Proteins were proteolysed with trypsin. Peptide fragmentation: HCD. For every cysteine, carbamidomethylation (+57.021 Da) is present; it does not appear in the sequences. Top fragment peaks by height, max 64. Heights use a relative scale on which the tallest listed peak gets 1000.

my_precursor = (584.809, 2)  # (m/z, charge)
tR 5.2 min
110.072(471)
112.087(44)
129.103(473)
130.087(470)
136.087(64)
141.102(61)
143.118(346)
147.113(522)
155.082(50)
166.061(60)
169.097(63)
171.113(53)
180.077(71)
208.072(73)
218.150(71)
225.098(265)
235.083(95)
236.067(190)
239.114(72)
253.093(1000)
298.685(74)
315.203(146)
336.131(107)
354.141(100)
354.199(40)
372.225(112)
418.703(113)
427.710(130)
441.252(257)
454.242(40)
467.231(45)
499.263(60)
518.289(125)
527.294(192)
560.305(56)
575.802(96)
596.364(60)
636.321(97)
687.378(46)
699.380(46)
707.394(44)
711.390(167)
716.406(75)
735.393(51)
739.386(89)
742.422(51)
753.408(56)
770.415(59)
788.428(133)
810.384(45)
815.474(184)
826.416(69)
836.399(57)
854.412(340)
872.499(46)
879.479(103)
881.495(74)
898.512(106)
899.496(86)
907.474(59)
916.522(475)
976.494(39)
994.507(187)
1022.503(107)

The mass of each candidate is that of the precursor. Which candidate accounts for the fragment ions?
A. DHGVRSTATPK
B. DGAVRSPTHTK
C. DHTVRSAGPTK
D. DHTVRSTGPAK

D, DHTVRSTGPAK. How many b and y ions match? 5 for A, 4 for B, 9 for C and 14 for D.

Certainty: almost certain, 99%
Interpreted peaks: {"y1": 147.113, "y2": 218.150, "y3": 315.203, "y4": 372.225, "y6": 560.305, "y7": 716.406, "y8": 815.474, "y9": 916.522, "y10++": 527.294, "b2": 253.093, "b3": 354.141, "b8": 854.412, "b8++": 427.710, "b10": 1022.503, "y1-H2O": 129.103, "y1-NH3": 130.087, "y7-NH3": 699.380, "y9-H2O": 898.512, "y9-NH3": 899.496, "y10-H2O++": 518.289, "b2-H2O": 235.083, "b3-H2O": 336.131, "b8-H2O": 836.399, "b8-H2O++": 418.703, "b9-H2O++": 467.231, "a2": 225.098, "a8": 826.416, "a10": 994.507, "precursor-H2O++": 575.802, "internal-PA-CO": 141.102, "internal-GP": 155.082, "internal-PA": 169.097, "internal-HT": 239.114, "Imm-H": 110.072, "Imm-R-NH3": 112.087}